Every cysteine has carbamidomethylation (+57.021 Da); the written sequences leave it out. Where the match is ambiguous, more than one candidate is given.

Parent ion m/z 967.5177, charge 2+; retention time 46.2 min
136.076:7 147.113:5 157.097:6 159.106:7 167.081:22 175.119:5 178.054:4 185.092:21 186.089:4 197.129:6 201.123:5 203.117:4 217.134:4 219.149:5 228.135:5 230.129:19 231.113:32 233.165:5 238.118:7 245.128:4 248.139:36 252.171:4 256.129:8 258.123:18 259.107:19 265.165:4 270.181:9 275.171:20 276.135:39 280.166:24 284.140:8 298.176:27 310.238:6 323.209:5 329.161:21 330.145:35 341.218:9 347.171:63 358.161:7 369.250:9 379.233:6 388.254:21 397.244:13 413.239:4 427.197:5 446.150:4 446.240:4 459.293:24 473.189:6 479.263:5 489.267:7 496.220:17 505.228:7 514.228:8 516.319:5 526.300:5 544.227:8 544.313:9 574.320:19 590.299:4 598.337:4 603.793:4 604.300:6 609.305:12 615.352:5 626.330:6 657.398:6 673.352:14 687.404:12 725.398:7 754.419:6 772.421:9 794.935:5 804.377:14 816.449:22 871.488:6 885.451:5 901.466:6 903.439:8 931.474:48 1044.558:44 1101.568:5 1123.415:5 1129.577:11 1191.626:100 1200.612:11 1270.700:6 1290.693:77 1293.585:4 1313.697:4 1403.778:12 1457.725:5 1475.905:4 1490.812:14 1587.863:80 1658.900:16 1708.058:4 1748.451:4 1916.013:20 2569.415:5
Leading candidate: QFAPSIVFIDEIDAIGAK [99%]
Modified residues: none
Calculated mass: 1933.0197 Da
Precursor mass error: +0.6 ppm
Cleavages seen: 15 of 17
Source protein: AAA+ ATPase domain-containing protein (LOC112281625, A0A2K1KMS1)
Location: 483-500
Precursor neutral mass: 1933.021 Da
Stretches of unproven order: Q1-F2, G16-A17
Peaks accounted for:
147.113 → y1
157.097 → internal-PS-CO
167.081 → internal-PS-H2O
185.092 → internal-PS
201.123 → y2-NH3
238.118 → internal-APS-H2O
248.139 → a2
256.129 → internal-APS
258.123 → b2-H2O
259.107 → b2-NH3
275.171 → y3
276.135 → b2
280.166 → internal-PSI-H2O
298.176 → internal-PSI
329.161 → b3-H2O
330.145 → b3-NH3
347.171 → b3
358.161 → internal-IDE
388.254 → y4
397.244 → internal-PSIV
413.239 → internal-IDAI
427.197 → b4-NH3
459.293 → y5
473.189 → internal-DEID
505.228 → internal-FIDE
514.228 → b5-NH3
544.313 → internal-PSIVF
574.320 → y6
626.330 → b6-H2O
657.398 → internal-PSIVFI
687.404 → y7
725.398 → b7-H2O
816.449 → y8
931.474 → y9
1044.558 → y10
1101.568 → b10-NH3
1191.626 → y11
1290.693 → y12
1403.778 → y13
1457.725 → b13-H2O
1490.812 → y14
1587.863 → y15
1658.900 → y16

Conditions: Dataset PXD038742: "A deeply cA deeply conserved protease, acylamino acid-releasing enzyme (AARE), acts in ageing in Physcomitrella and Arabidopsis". The study examines the role of acylamino acid-releasing enzymes (AARE), proteases acting on oxidized proteins, in plant ageing in the moss Physcomitrella and in Arabidopsis. Proteomics here covers immunoprecipitations of Citrine-tagged PpAARE isoforms from Physcomitrella protonema to identify the tagged protein and its interaction partners, including other AARE isoforms. The protease here was trypsin. Instrument of acquisition: Q Exactive.